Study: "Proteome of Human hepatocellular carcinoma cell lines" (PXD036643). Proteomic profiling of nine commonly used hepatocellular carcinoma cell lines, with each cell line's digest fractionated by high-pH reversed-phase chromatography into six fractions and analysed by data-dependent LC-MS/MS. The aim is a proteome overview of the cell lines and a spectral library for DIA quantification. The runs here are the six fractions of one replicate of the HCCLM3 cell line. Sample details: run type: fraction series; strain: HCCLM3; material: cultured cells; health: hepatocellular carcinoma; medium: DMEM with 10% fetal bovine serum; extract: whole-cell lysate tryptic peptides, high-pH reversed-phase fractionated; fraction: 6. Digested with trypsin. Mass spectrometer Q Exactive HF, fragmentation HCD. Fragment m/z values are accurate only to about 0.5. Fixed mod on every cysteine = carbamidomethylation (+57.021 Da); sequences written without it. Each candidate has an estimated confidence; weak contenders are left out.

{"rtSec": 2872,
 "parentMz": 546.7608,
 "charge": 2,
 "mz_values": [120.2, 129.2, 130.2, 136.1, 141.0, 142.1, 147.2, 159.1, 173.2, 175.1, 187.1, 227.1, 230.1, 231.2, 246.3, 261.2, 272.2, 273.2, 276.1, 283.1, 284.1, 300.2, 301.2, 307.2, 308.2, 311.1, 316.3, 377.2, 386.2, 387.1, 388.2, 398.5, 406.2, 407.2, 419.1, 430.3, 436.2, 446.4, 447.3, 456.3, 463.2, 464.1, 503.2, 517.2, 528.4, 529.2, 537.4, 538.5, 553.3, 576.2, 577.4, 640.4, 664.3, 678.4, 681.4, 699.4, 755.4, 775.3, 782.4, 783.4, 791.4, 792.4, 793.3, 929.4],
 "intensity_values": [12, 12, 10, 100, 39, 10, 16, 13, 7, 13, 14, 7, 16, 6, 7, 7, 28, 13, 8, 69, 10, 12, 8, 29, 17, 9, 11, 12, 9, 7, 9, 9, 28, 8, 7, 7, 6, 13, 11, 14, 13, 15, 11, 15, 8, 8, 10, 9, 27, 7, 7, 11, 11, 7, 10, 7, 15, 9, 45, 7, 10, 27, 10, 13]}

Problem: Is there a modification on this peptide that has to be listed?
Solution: No, none.

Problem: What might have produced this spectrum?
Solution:
1. YFTQFCVK [confident, 99%]

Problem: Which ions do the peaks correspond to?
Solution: 120.2 [imm. F], 129.2 [y1-H2O], 147.2 [y1], 246.3 [y2], 283.1 [a2], 311.1 [b2], 388.2 [y3-H2O], 406.2 [y3], 407.2 [y3 M+1], 553.3 [y4], 664.3 [y5-NH3], 681.4 [y5], 782.4 [y6], 783.4 [y6 M+1], 929.4 [y7]

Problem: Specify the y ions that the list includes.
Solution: y1, y2, y3, y4, y5, y6 and y7.